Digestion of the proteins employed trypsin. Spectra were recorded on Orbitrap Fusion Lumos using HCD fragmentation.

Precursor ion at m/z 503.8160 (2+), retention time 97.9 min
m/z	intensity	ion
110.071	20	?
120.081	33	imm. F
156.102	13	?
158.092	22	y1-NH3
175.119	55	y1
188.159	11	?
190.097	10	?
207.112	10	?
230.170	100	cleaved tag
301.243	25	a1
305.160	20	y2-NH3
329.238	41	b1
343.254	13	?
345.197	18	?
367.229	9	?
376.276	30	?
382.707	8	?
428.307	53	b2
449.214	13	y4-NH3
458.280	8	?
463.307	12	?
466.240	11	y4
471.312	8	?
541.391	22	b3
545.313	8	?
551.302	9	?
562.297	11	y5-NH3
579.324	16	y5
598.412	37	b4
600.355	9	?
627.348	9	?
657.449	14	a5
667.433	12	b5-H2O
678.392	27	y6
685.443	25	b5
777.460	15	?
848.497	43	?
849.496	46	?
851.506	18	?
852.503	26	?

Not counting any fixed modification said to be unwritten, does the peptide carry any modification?
Yes: a TMT 6/10/11-plex tag on the N-terminus.

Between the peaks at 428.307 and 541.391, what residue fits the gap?
The gap equals 113.084 and corresponds to leucine or isoleucine (L/I), which has a residue mass of 113.084.

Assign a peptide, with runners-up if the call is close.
{"[+229.1629]-VVIGSFR": 0.99}

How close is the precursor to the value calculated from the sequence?
The computed m/z is 503.8160; the error is therefore 0.0 ppm.

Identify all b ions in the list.
b1, b2, b3, b4 and b5.

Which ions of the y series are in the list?
y1, y4, y5 and y6.

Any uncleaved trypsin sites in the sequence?
None present.